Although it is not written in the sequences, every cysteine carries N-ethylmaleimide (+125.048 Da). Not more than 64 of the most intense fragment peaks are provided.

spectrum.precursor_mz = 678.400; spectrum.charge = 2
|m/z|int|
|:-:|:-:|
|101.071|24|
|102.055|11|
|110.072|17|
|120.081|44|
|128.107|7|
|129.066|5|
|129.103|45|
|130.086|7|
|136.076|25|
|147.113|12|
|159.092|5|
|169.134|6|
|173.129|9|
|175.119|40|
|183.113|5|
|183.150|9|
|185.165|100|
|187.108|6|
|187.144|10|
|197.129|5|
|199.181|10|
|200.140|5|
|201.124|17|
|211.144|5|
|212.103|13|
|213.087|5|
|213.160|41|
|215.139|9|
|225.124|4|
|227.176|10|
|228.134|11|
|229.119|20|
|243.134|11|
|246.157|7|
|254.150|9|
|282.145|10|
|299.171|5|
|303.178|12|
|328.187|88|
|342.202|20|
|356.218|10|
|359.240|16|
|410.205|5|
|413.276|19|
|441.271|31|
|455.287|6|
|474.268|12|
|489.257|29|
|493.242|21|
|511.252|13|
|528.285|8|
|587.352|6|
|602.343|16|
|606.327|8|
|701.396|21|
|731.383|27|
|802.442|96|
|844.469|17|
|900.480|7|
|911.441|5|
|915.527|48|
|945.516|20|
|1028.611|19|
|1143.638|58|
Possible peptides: {"VIDLITNIDIAR": "almost certain"}
Elemental formula: C60H106N16O19 | Matched intensity: 59% | Bonds covered: 10 of 11 | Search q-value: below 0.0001 | Observed mass: 1354.785 Da
Explained peaks:
y1	175.12
y2	246.16
y3	359.24
y4	474.27
y5	587.35
y6	701.40
y7	802.44
y8	915.53
y9	1028.61
y10	1143.64
b2	213.16
b3	328.19
b4	441.27
a2	185.17
a4	413.28
int. IT-CO	187.14
int. IT-H2O	197.13
int. LI-CO	199.18
int. NI-CO	200.14
int. ID-CO	201.12
int. IT	215.14
int. LI	227.18
int. NI	228.13
int. ID	229.12
int. IDL	342.20
int. IDLI	455.29

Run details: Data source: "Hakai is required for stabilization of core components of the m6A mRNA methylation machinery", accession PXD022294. Biological source: Drosophila melanogaster. Sample conditions: strain: S2R+; material: cells; genotype: control knockdown (lacZ dsRNA). Digestion of the proteins employed trypsin. The instrument was Q Exactive Plus, and the fragmentation method was HCD.